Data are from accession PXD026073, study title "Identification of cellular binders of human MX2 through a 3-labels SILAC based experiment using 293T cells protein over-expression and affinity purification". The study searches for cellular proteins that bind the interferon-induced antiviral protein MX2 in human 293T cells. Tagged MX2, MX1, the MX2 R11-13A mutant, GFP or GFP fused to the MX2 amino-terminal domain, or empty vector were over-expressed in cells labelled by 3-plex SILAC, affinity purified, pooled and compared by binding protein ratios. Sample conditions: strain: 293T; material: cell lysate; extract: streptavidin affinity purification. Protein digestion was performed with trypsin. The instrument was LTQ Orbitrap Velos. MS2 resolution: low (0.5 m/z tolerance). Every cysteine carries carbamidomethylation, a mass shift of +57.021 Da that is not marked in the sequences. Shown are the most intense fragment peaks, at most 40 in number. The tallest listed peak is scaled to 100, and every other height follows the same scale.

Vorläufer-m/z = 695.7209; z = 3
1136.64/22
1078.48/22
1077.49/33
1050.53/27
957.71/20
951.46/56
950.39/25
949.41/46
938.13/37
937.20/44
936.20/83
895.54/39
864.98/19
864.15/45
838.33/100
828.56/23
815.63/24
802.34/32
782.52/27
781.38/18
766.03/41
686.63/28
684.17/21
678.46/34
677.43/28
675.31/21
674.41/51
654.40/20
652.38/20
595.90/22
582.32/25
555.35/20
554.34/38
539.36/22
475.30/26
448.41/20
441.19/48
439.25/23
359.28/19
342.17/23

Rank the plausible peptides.
TLAGLVVQLLQFQEDAFGK(+8.01)
Reliability: near certain
Lower-ranked matches: none in contention

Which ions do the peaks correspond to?
y3-NH3 342.17, y3 359.28, b9-H2O^2 or b5-NH3 439.25, b9^2 448.41, y8^2 475.30, y9^2 539.36, y10^2 595.90, y11^2 652.38, b7 654.40, y6 674.41, y6 M+1 675.31, y13^2 766.03, b8 782.52, y7 802.34, y14^2 815.63, b15^2 828.56, b16^2 864.15, b9 895.54, y17^2 936.20, y8 949.41, y8 M+1 950.39, y9 1077.49, y9 M+1 1078.48, b11 1136.64

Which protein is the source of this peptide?
SWI/SNF complex subunit SMARCC1 (SMARCC1, Q92922), residues 76 to 94.

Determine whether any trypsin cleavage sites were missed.
Missed cleavages: none.